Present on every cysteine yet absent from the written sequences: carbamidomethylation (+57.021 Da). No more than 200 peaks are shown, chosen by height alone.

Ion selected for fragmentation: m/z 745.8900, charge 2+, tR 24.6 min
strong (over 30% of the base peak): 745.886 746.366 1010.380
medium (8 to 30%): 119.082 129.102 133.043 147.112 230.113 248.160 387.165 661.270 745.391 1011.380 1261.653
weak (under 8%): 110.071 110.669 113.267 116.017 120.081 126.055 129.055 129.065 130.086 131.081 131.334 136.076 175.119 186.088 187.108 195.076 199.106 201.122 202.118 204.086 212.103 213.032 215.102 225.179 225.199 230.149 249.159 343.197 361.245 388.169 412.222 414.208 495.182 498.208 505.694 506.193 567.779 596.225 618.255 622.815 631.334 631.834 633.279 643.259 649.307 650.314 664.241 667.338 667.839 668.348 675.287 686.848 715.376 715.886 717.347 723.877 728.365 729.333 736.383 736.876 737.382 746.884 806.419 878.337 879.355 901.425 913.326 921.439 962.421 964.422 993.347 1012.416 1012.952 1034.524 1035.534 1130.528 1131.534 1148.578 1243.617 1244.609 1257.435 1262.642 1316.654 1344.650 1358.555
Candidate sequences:
1. TQLNLDRCELTK (high, 90%)
PTMs: only the fixed ones; Calculated monoisotopic mass: 1489.7559 Da; Mass error: +6.4 ppm; Protein match: Platelet glycoprotein Ib alpha chain (GP1BA, P07359); Protein positions: 74-85; Observed mass: 1489.765 Da; Stretches of unproven order: T1-Q2, C8-E9
Fragment ions: y1-H2O 129.102, y1-NH3 130.086, immonium C(cam) 133.043, y1 147.112, a2 202.118, b2-H2O 212.103, b2 230.113, y2-H2O 230.149, y2 248.160, b3 343.197, y3 361.245, b7-H2O++ 412.222, y10-NH3++ 622.815, y10++ 631.334, y10++ iso1 631.834, y5-NH3 633.279, y5 650.314, b6-H2O 667.338, y11-NH3++ 686.848, prec-H2O++ 736.876, prec-NH3++ 737.382, prec++ 745.886, y6 806.419, y7 921.439, y8 1034.524, y8 iso1 1035.534, b9 1130.528, b9 iso1 1131.534, y9 1148.578, b10 1243.617, y10 1261.653, a11 1316.654, b11 1344.650

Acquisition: Species sampled: Homo sapiens. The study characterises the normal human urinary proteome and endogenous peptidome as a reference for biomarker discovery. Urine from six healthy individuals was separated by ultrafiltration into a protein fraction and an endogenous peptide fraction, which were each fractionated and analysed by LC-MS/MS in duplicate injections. Sample details: material: urine; clinical group: healthy; extract: protein fraction (ultrafiltration retentate, digested); fraction: fraction 6; method: LC-MS/MS, Q Exactive. For these spectra the fragmentation method was HCD.